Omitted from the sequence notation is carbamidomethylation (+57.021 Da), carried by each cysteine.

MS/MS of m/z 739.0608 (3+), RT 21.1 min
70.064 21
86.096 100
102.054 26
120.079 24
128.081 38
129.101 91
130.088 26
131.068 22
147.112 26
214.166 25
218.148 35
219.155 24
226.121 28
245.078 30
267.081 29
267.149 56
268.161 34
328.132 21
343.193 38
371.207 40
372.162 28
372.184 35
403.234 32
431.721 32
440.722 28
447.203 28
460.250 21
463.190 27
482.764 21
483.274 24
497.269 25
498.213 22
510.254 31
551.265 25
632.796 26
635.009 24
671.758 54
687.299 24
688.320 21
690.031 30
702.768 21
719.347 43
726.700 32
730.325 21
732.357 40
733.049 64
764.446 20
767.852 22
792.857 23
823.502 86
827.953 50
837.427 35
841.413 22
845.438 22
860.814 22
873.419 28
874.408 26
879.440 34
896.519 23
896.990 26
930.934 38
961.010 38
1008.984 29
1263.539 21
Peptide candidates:
  FFQHEALFENKPLAQGPLK as its M+1 isotope, 0.20
  FFQ(+0.98)HEALFENKPLAQGPLK, 0.10
  FFQHEALFEN(+0.98)KPLAQGPLK, 0.10
Explained peaks for the leading candidate:
70.064 21 imm. P
86.096 100 imm. L/I
102.054 26 imm. E
120.079 24 imm. F
128.081 38 unknown
129.101 91 y1-H2O
130.088 26 y1-NH3
131.068 22 unknown
147.112 26 y1
214.166 25 unknown
218.148 35 unknown
219.155 24 unknown
226.121 28 unknown
245.078 30 unknown
267.081 29 unknown
267.149 56 a2
268.161 34 unknown
328.132 21 unknown
343.193 38 unknown
371.207 40 unknown
372.162 28 b6-NH3^2
372.184 35 unknown
403.234 32 unknown
431.721 32 unknown
440.722 28 unknown
447.203 28 unknown
460.250 21 unknown
463.190 27 unknown
482.764 21 unknown
483.274 24 unknown
497.269 25 unknown
498.213 22 unknown
510.254 31 unknown
551.265 25 unknown
632.796 26 unknown
635.009 24 unknown
671.758 54 unknown
687.299 24 unknown
688.320 21 unknown
690.031 30 unknown
702.768 21 unknown
719.347 43 unknown
726.700 32 unknown
730.325 21 unknown
732.357 40 unknown
733.049 64 prec-NH3^3
764.446 20 unknown
767.852 22 unknown
792.857 23 unknown
823.502 86 y8
827.953 50 y15^2
837.427 35 unknown
841.413 22 unknown
845.438 22 unknown
860.814 22 unknown
873.419 28 b7
874.408 26 unknown
879.440 34 unknown
896.519 23 unknown
896.990 26 unknown
930.934 38 unknown
961.010 38 unknown
1008.984 29 unknown
1263.539 21 unknown

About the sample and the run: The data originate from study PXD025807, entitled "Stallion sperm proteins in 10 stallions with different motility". organism=Equus caballus. Conditions of this sample: material: spermatozoa; method: reversed-phase UHPLC, positive ESI, Q-TOF, auto MS/MS, label-free. The peptides come from proteins digested with trypsin. Fragmentation | CID.